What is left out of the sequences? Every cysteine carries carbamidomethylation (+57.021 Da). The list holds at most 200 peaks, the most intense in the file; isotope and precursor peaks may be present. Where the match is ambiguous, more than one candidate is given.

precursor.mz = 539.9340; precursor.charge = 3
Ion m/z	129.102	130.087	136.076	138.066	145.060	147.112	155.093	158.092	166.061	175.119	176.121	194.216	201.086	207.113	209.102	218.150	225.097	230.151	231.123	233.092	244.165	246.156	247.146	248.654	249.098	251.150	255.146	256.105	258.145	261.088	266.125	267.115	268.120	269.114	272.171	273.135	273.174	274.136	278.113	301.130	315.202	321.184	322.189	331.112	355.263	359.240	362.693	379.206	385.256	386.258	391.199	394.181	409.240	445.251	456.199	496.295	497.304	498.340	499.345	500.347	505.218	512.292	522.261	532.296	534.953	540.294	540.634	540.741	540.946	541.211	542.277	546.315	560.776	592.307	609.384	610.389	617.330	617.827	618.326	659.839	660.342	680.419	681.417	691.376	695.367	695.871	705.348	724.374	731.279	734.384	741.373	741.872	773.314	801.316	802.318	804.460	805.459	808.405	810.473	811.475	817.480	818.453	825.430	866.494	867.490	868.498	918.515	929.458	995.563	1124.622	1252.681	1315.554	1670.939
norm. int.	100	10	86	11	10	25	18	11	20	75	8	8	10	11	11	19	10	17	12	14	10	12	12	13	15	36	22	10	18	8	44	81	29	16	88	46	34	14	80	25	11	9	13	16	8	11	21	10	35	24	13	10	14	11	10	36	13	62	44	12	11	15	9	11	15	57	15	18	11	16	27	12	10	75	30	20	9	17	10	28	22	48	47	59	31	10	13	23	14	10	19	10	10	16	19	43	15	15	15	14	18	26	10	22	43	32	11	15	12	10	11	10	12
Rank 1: HYAENDAHALHLAR
Match confidence: 0.99
Close rivals: none found
Elemental formula: C70H104N24O21; Precursor mass error: -0.4 ppm; Intensity explained: 19%; Bonds covered: 8 of 13; Observed mass: 1616.780 Da; Order not fixed by the main ion series: H1-Y2, A3-A7
Interpreted peaks: 136.076 = Y immonium, 175.119 = y1, 680.419 = y6, 273.135 = a2, 496.295 = y4, 609.384 = y5, 301.130 = b2, 610.389 = y5 M+1, 817.480 = y7, 801.316 = b7, 274.136 = a2 M+1, 409.240 = y7(2+), 248.654 = y4(2+), 322.189 = internal HAL, 246.156 = y2, 158.092 = y1-17, 359.240 = y3, 176.121 = y1 M+1

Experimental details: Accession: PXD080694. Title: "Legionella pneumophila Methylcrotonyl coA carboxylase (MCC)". Species listed for the study: Legionella pneumophila subsp. pneumophila and Legionella pneumophila subsp. pneumophila str. Philadelphia 1. The sample: strain: Philadelphia 1 (ATCC 33152); extract: StrepXT affinity purification, SDS-PAGE gel band. The digest was prepared with trypsin. Measurements were performed with Orbitrap Exploris 240 as the instrument.